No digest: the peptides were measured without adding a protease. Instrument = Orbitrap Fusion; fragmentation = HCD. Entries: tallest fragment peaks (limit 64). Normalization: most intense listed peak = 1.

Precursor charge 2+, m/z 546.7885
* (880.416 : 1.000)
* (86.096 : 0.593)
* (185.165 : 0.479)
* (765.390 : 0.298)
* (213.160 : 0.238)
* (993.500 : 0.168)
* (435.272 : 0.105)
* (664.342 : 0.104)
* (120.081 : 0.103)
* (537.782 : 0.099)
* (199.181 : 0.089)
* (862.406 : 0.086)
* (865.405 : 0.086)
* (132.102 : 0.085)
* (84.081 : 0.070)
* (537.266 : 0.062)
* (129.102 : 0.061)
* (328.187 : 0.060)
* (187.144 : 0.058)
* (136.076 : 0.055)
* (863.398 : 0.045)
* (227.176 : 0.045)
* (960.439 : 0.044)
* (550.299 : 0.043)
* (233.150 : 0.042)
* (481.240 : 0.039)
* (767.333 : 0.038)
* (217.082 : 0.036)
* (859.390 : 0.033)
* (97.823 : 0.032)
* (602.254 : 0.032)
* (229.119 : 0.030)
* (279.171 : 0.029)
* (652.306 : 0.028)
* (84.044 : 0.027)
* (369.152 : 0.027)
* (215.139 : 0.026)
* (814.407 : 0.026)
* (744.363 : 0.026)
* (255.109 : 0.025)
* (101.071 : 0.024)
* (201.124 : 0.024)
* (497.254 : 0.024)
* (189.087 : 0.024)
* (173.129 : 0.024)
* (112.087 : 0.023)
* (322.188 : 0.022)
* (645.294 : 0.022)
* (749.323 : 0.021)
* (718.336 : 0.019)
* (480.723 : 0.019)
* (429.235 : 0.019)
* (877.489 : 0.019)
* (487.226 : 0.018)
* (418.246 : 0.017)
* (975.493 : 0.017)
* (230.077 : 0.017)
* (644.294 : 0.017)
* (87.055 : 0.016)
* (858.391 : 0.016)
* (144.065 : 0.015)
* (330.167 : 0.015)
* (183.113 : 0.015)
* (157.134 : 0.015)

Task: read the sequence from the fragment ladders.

The neutral mass calculated from the precursor m/z 546.7885 and charge 2+ is 1091.562 Da.

From a start of water plus a proton (19.018), the y ions read from the C-terminal end:
y1 132.102: +113.084 = L/I
y2 279.171: +147.069 = F
y3 435.272: +156.101 = R
y4 550.299: +115.027 = D
y5 664.342: +114.043 = N
y6 765.390: +101.048 = T
y7 880.416: +115.026 = D
y8 993.500: +113.084 = L/I
From the final y ion to the full peptide (MH+): 99.07 = V

Here is the b series, read from the N-terminus and starting from a proton (1.007):
b2 213.160: +212.153 = a gap that fits L/I + V (order open)
b3 328.187: +115.027 = D
b4 429.235: +101.048 = T
b? 814.407: +385.172 = a stretch of undetermined residues
From the final b ion to the full peptide (MH+, water subtracted): 260.15 = a gap that fits F + L/I (order open)

Matched to VLDTNDRFL, 1091.561 Da calc. Note that the steps do not separate L from I.

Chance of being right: 0.99
What each peak is: 86.096 imm. L/I, 87.055 imm. N, 112.087 imm. R-17, 120.081 imm. F, 132.102 y1, 185.165 a2, 189.087 int(DT-28), 201.124 int(LD-28), 213.160 b2, 217.082 int(DT), 229.119 int(LD), 230.077 int(ND), 279.171 y2, 328.187 b3, 330.167 int(LDT), 418.246 y3-17, 429.235 b4, 435.272 y3, 481.240 b8^2, 487.226 int(TNDR), 497.254 y8^2, 537.782 precursor-18^2, 550.299 y4, 664.342 y5, 765.390 y6, 814.407 b7, 862.406 y7-18, 863.398 y7-17, 880.416 y7, 975.493 y8-18, 993.500 y8